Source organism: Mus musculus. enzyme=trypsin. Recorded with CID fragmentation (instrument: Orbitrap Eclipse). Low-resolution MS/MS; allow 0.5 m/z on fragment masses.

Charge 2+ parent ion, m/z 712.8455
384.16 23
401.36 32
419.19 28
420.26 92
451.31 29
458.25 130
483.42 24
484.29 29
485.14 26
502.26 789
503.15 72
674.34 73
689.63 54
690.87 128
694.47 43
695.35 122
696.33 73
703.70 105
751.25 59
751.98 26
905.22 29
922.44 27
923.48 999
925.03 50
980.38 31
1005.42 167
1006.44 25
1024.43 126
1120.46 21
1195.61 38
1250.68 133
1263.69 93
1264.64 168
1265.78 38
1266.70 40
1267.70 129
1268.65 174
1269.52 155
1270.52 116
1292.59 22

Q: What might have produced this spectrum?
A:
1) (tmtpro)-DTTEGDTPER (confidence 99%)

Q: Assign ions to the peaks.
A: 401.36 y3, 502.26 y4, 674.34 y6, 1005.42 y9, 420.26 b1, 751.25 b4, 923.48 b6, 1024.43 b7, 1250.68 b9, 384.16 y3-17, 484.29 y4-18, 703.70 parent-18^2, 503.15 y4 isotope

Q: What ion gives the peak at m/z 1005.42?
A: The signal at m/z 1005.42 corresponds to y9, namely the last 9 residues (TTEGDTPER), charge 1+.

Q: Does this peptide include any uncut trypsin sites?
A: No.